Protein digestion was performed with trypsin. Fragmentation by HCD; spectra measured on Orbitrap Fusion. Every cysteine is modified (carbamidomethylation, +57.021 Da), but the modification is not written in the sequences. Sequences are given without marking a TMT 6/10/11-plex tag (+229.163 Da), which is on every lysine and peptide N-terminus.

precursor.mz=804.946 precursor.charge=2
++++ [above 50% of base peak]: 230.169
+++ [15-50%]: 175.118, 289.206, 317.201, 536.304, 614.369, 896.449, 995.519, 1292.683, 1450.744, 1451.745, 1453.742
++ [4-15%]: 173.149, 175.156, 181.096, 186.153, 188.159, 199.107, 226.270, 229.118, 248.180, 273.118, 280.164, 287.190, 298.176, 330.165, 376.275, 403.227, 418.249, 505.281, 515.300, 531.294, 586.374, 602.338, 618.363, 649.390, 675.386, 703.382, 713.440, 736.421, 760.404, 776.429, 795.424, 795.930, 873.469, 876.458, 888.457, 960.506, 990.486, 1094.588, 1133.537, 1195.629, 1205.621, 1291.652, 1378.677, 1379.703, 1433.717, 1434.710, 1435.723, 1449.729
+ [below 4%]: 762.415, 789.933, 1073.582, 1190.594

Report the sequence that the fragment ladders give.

Precursor neutral mass is 1607.877 Da (m/z 804.946, charge state 2+).

y ions, from the C-terminus, starting at water plus a proton (19.018):
y1 376.275: +357.257 = K(+229.16)
y2 536.304: +160.029 = C(+57.02)
y3 649.390: +113.086 = L/I
y4 736.421: +87.031 = S
y5 896.449: +160.028 = C(+57.02)
y6 995.519: +99.070 = V
y7 1094.588: +99.069 = V
y8 1195.629: +101.041 = T
y9 1292.683: +97.054 = P
From the final y ion to the full peptide (MH+): 316.20 = S with the terminal +229.16

Start at 1.007 (a proton) and follow the b series from the N-terminus:
b1 317.201: +316.194 = S with the terminal +229.16
b3 515.300: +198.099 = a mass that would fit P + T
b4 614.369: +99.069 = V
b5 713.440: +99.071 = V
b6 873.469: +160.029 = C(+57.02)
b7 960.506: +87.037 = S
b8 1073.582: +113.076 = L/I
Subtract the last b ion from the whole peptide (MH+, less water): 517.29 = a mass that would fit C(+57.02) + K(+229.16)

With a calculated mass of 1607.878 Da, SPTVVCSLCK is the matched peptide. The steps do not tell L from I, so the letters chosen there are not shown by the ladders.

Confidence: 99%
What each peak is:
intact tag 230.169
b1+ 317.201
a1+ 289.206
y9+ 1292.683
y5+ 896.449
b4+ 614.369
y6+ 995.519
y2+ 536.304
y4+ 736.421
y1+ 376.275
b5+ 713.440
b3+ 515.300
a4+ 586.374
internal PTV 298.176
y3+ 649.390
b6+ 873.469
y7+ 1094.588
b7+ 960.506
internal PTV-H2O 280.164
y8+ 1195.629
b8+ 1073.582